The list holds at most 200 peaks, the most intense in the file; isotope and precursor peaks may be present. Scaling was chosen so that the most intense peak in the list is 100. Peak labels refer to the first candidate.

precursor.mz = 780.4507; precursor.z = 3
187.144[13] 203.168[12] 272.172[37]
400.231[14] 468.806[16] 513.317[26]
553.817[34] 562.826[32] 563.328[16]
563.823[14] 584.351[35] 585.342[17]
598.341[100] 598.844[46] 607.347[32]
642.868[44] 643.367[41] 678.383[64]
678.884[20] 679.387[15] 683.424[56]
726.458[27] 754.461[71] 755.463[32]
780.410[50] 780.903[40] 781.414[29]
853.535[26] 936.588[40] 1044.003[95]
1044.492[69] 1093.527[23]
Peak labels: 272.172 = y2, 400.231 = y3, 513.317 = y4, 584.351 = y5, 683.424 = y6, 754.461 = y7, 853.535 = y8, 755.463 = y7 M+1
Call: VPVVIDGFITTAAAMVAVALQPR (fairly high, 90%)
Mods: none | Precursor mass error: +9.4 ppm | Bonds covered: 7 of 22 | Source protein: Nicotinate-nucleotide--dimethylbenzimidazole phosphoribosyltransferase (cobT, A0A1M6EZJ1) | Location: 257-279 | Precursor neutral mass: 2338.330 Da

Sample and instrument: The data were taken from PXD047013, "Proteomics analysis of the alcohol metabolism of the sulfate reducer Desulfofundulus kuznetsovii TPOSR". Sample organism: Desulfofundulus sp. TPOSR. Cleavage enzyme: trypsin. The spectra come from Orbitrap Exploris 480, and fragmentation was by HCD.